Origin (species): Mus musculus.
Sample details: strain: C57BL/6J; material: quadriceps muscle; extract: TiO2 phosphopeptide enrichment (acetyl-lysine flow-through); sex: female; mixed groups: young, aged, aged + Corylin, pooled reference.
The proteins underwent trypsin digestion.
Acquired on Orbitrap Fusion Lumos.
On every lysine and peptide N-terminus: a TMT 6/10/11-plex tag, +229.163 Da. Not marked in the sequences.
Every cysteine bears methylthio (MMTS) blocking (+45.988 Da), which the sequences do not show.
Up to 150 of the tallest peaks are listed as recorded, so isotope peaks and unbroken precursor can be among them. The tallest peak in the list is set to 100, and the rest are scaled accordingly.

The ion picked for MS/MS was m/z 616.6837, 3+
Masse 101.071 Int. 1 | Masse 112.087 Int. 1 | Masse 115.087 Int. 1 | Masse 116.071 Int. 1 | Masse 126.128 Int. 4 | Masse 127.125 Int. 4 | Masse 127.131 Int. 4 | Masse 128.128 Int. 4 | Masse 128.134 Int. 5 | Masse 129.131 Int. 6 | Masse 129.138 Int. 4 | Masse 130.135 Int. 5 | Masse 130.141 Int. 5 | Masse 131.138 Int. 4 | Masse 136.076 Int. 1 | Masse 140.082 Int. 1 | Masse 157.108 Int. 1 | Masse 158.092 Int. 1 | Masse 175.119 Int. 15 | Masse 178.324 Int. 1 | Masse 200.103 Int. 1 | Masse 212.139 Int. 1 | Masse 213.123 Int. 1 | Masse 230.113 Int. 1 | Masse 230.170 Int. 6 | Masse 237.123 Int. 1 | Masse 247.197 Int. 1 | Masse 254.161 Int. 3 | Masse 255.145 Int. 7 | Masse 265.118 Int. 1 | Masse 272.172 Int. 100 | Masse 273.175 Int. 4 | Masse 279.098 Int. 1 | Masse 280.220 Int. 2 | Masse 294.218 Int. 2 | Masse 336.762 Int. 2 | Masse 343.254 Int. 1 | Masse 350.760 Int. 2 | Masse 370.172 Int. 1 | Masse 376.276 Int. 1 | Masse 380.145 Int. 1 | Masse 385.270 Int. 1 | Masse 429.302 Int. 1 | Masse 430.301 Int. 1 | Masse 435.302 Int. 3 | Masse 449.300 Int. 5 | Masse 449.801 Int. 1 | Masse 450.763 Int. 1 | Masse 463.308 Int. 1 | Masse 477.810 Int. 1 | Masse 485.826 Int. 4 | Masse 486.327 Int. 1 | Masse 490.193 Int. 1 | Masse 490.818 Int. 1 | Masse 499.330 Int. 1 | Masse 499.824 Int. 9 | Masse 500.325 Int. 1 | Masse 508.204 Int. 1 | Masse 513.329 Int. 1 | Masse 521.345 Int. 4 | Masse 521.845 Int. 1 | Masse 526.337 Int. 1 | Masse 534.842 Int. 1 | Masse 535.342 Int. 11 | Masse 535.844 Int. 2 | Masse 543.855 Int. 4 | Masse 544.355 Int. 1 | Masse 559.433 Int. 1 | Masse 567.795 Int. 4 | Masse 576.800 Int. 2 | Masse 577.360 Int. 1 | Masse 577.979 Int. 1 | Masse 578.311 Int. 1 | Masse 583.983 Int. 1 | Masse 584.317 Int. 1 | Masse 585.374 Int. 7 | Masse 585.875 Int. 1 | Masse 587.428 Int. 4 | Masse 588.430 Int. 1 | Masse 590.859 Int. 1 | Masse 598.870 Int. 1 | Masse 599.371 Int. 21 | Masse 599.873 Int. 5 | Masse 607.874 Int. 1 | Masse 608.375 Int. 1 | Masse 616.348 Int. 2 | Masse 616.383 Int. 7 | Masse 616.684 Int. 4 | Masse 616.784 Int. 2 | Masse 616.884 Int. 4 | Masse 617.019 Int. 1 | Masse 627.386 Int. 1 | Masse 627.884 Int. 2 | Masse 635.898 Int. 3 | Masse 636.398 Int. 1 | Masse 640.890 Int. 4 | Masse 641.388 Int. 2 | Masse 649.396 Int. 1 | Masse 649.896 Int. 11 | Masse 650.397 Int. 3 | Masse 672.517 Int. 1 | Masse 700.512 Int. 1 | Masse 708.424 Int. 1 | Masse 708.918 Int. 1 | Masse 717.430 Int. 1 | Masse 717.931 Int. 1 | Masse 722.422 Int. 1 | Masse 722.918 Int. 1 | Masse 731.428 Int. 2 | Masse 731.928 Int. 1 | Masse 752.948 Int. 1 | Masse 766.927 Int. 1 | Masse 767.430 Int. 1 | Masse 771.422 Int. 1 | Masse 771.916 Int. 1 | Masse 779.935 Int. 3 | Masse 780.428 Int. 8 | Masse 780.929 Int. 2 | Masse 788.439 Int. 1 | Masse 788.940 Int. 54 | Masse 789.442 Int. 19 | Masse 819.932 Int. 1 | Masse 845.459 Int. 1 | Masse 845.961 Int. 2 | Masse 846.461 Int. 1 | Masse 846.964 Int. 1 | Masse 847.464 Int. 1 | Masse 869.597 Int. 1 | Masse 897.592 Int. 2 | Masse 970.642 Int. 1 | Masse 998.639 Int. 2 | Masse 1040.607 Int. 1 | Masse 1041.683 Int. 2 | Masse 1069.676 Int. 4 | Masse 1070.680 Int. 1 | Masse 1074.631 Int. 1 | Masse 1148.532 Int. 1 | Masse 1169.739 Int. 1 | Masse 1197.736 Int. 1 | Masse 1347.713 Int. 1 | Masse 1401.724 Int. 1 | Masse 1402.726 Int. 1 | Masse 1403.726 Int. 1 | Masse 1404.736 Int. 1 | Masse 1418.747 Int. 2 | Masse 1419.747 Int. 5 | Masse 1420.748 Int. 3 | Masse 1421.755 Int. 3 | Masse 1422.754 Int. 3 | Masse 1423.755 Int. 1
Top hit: KIS(-h2o)QTAQTYDPR
Estimated confidence: 90%
Explained intensity: 78% | Source protein: Ryanodine receptor 1 (Ryr1, E9PZQ0) | Position in protein: 2842-2853 | Organism: Mus musculus | Neutral mass: 1847.029 Da | Order not fixed by the main ion series: none
Ion assignments: y2 (272.172), b10++ (788.940), b7++ (599.371), b10++ iso1 (789.442), y1 (175.119), b6++ (535.342), b8++ (649.896), b5++ (499.824), b10-NH3++ (780.428), y2-NH3 (255.145), cleaved tag (230.170), reporter ion (129.131), reporter ion (130.135), reporter ion (130.141), b7++ iso1 (599.873), b4++ (449.300), reporter ion (128.134), reporter ion (127.131), b6 (1069.676), y2 iso1 (273.175), reporter ion (131.138), reporter ion (128.128), reporter ion (127.125), b8-H2O++ (640.890), precursor+++ (616.684), b1 (587.428), reporter ion (129.138), reporter ion (126.128), b8++ iso1 (650.397), b10-H2O++ (779.935), y2-H2O (254.161), b1++ (294.218), b5 (998.639), b10-NH3++ iso1 (780.929), b2++ (350.760), b9++ (731.428), b4 (897.592), b6++ iso1 (535.844), a6 (1041.683), b8-H2O++ iso1 (641.388), b7 (1197.736), b2 (700.512), imm Y (136.076), y1-NH3 (158.092), b5++ iso1 (500.325), precursor+++ iso1 (617.019), b3++ (385.270), b9-H2O++ (722.422), b5-H2O++ (490.818), YD internal (279.098), TY-CO internal (237.123), a5 (970.642), b9++ iso1 (731.928), b6-H2O++ (526.337), TYD internal (380.145), b9-H2O++ iso1 (722.918), b4++ iso1 (449.801), b6 iso1 (1070.680), imm Q (101.071), y1-H2O (157.108), imm R-NH3 (112.087), QTYD internal (508.204), a2 (672.517), a1 (559.433), y10 (1148.532), y3-NH3 (370.172), a4 (869.597), AQ internal (200.103), b7-NH3++ (590.859), QT internal (230.113), a7 (1169.739), TY internal (265.118), b1 iso1 (588.430)